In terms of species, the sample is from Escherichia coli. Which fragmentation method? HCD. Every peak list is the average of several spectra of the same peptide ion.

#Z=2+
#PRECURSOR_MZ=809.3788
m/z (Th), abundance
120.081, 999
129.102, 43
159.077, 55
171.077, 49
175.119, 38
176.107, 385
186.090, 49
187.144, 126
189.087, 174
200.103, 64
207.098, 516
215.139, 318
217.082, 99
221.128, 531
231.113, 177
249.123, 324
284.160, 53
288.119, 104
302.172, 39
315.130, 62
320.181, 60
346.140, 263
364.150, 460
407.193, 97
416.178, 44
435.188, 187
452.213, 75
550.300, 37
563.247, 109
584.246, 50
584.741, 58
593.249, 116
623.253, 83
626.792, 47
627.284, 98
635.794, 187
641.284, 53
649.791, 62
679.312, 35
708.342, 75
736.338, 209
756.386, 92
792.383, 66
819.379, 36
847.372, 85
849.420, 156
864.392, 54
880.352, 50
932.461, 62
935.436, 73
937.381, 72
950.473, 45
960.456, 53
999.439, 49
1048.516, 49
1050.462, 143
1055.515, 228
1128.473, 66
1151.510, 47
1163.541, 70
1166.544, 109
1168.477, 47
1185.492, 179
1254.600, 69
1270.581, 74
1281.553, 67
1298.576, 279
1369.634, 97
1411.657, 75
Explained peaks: {"207.098": "y2+", "320.181": "y3+", "756.386": "y7+", "1055.515": "y10+", "1254.600": "y12+", "1369.634": "y13+", "249.123": "b2+", "364.150": "b3+", "435.188": "b4+", "563.247": "b5+", "1128.473": "b10+", "1185.492": "b11+", "593.249": "b11++", "1298.576": "b12+", "649.791": "b12++", "1411.657": "b13+", "189.087": "y2-H2O+", "302.172": "y3-H2O+", "1166.544": "y11-NH3+", "231.113": "b2-H2O+", "346.140": "b3-H2O+", "584.246": "b11-H2O++", "584.741": "b11-NH3++", "1281.553": "b12-NH3+", "641.284": "b12-NH3++", "221.128": "a2+", "407.193": "a4+", "1270.581": "a12+", "186.090": "internal QG", "187.144": "internal IT-CO", "200.103": "internal AQ", "215.139": "internal IT", "217.082": "internal TD", "288.119": "internal TDA", "315.130": "internal DAQ", "416.178": "internal TDAQ", "120.081": "immonium F"}
What it could be:
#1 FTDAQGNQHEGIITS - 99%
Mods: none
Calculated monoisotopic mass: 1616.7431 Da
Explained intensity: 71%
Bonds covered: 9 of 14